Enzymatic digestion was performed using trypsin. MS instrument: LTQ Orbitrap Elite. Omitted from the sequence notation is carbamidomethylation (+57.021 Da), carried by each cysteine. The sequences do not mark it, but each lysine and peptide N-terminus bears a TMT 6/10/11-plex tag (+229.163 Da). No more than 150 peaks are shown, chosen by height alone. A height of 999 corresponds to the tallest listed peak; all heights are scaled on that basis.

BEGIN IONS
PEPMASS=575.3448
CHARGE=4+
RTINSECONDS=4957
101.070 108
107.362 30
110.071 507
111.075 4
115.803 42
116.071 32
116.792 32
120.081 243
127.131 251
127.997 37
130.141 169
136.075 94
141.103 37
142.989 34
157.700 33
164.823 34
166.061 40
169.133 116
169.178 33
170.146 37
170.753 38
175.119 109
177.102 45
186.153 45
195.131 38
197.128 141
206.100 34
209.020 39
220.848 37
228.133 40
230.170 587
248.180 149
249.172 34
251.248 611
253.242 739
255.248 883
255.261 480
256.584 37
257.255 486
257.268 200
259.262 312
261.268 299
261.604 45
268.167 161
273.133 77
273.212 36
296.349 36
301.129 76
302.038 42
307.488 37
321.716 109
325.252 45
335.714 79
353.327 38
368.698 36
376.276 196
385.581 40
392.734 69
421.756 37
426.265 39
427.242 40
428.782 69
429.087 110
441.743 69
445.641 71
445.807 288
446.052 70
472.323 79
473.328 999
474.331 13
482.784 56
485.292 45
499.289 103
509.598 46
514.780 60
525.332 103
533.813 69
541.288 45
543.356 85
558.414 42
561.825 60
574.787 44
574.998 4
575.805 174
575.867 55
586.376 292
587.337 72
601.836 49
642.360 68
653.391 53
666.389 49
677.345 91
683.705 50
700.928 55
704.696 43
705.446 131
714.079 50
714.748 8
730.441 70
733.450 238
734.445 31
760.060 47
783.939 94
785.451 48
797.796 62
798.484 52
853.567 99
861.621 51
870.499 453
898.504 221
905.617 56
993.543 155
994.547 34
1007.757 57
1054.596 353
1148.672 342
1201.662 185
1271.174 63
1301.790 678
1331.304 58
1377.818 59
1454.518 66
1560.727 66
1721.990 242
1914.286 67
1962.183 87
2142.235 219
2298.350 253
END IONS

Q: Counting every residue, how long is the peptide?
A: Residue count: 16.

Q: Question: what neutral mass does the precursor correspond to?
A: In daltons, 2297.350, from (m/z − 1.00728) × 4.

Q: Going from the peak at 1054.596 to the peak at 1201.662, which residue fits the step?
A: Measured gap 147.066 versus residue mass 147.068: a match to phenylalanine (F).

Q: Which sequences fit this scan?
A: RGVQNNVGFIQLNRPK
Probability: 99%
Could also be: -

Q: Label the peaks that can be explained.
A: 376.276: y1; 473.328: y2; 428.782: y5^2; 1301.790: y9; 700.928: y10^2; 335.714: b4^2; 392.734: b5^2; 898.504: b6; 499.289: b7^2; 1054.596: b8; 1201.662: b9; 870.499: y13-NH3^2; 426.265: b2-NH3; 525.332: b3-NH3; 653.391: b4-NH3; 2298.350: precursor; 101.070: Imm-Q; 120.081: Imm-F; 230.170: whole tag; 127.131: reporter ion; 130.141: reporter ion; 474.331: y2 isotope

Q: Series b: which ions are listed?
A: b4, b5, b6, b7, b8 and b9.

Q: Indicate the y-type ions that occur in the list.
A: y1, y2, y5, y9 and y10.

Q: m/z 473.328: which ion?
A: Ion: y2. m/z: 473.328. Corresponds to the last 2 residues (PK), charge 1+.